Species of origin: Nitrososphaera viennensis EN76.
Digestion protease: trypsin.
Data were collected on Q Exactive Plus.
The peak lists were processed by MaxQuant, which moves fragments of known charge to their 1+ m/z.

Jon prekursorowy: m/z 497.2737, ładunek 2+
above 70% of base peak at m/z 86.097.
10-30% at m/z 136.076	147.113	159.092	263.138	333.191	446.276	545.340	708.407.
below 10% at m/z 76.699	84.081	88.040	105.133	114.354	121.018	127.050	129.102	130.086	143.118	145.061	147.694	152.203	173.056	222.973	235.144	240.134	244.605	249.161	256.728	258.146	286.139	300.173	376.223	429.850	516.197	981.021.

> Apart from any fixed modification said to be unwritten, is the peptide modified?
Negative.

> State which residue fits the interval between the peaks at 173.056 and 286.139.
Peak-to-peak difference 113.083; matches leucine or isoleucine (L/I), residue mass 113.084.

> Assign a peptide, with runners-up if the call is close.
DGLYVLWK, near certain

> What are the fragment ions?
y1 = 147.113; y2 = 333.191; y3 = 446.276; y4 = 545.340; y5 = 708.407; b2 = 173.056; b3 = 286.139; y1-18 = 129.102; y1-17 = 130.086; a1 = 88.040; a2 = 145.061; a3 = 258.146; internal YV-28 = 235.144; internal YV = 263.138; internal LYV = 376.223; K-17 immonium = 84.081; L/I immonium = 86.097; Y immonium = 136.076; W immonium = 159.092

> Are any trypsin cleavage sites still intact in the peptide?
No.

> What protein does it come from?
YkgJ family cysteine cluster protein (NVIE_030230, A0A060HQA6), residues 55 to 62.

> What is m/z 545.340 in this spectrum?
The ion observed at m/z 545.340 is y4. It represents the last 4 residues (VLWK), charge 1+.